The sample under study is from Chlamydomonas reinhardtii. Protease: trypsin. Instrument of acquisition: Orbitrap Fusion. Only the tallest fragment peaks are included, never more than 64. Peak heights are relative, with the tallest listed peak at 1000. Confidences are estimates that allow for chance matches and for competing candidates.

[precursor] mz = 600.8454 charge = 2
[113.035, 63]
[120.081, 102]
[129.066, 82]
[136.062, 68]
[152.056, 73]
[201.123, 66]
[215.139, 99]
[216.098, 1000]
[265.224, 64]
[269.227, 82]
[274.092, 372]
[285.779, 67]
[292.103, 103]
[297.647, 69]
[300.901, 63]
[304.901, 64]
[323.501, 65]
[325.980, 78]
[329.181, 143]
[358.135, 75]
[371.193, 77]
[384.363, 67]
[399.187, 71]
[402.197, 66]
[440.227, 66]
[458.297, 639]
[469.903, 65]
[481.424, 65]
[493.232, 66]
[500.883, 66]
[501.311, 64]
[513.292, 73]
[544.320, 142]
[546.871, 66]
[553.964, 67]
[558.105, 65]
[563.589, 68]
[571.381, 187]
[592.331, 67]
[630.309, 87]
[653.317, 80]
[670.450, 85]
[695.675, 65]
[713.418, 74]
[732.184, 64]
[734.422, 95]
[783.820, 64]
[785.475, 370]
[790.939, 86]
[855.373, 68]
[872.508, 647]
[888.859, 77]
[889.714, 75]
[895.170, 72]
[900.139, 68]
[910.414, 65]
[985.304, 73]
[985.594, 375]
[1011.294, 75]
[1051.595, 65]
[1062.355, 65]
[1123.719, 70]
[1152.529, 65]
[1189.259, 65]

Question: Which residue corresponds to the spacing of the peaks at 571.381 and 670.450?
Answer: Gap 99.069: valine (V), residue mass 99.068.

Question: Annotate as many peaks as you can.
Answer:
  201.123 LS internal
  215.139 TL internal
  216.098 b(2)
  329.181 b(3)
  399.187 b(4)-17
  458.297 y(4)
  571.381 y(5)
  592.331 parent-17^2
  630.309 b(6)
  670.450 y(6)
  785.475 y(7)
  872.508 y(8)
  985.594 y(9)

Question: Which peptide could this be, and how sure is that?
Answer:
1) TNLSDVLPTLK: 99%